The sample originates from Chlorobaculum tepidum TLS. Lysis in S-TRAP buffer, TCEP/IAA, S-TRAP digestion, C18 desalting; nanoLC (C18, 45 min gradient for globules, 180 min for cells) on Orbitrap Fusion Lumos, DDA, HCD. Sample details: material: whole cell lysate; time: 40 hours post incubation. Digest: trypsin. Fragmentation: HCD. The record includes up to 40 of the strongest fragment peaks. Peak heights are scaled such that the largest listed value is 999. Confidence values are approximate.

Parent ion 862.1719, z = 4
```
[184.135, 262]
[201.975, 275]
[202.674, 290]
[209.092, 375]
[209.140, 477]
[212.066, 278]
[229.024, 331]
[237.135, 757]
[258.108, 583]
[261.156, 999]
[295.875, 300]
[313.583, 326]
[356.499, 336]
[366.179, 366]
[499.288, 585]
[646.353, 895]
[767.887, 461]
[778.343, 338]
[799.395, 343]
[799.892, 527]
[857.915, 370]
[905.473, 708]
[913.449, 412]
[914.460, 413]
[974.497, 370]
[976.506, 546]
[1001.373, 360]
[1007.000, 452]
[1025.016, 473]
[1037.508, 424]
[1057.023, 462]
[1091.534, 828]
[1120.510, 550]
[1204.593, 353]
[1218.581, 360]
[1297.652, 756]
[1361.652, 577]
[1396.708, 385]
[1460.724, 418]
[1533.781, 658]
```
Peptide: KQEIFSTAADNQTSVEVHVLQGERPM[Oxidation]ASDNK
Confidence in the match: 90%
Formula: C144H233N43O53S
Theoretical neutral mass: 3444.6580 Da
Backbone bonds with an ion: 13 of 30
Protein: Chaperone protein DnaK (dnaK, Q8KEP3)
Residues whose order the peaks leave open: K1-I4, S6-A8, N11-Q12, T13-V15, E16-V17, L20-Q21, G22-R24, P25-D29, N30-K31
Peak assignments:
```
[184.135, 262] unassigned
[201.975, 275] unassigned
[202.674, 290] unassigned
[209.092, 375] unassigned
[209.140, 477] VH-CO internal
[212.066, 278] unassigned
[229.024, 331] unassigned
[237.135, 757] VH internal
[258.108, 583] QE internal
[261.156, 999] y2
[295.875, 300] unassigned
[313.583, 326] unassigned
[356.499, 336] unassigned
[366.179, 366] EVH internal
[499.288, 585] b4
[646.353, 895] b5
[767.887, 461] unassigned
[778.343, 338] y7
[799.395, 343] y14²⁺
[799.892, 527] y14²⁺ iso1
[857.915, 370] prec-NH3⁴⁺
[905.473, 708] b8
[913.449, 412] y16²⁺
[914.460, 413] unassigned
[974.497, 370] unassigned
[976.506, 546] b9
[1001.373, 360] unassigned
[1007.000, 452] unassigned
[1025.016, 473] unassigned
[1037.508, 424] unassigned
[1057.023, 462] y19²⁺
[1091.534, 828] b10
[1120.510, 550] y10
[1204.593, 353] unassigned
[1218.581, 360] unassigned
[1297.652, 756] y12-CH4SO
[1361.652, 577] y12
[1396.708, 385] unassigned
[1460.724, 418] y13
[1533.781, 658] y14-CH4SO
```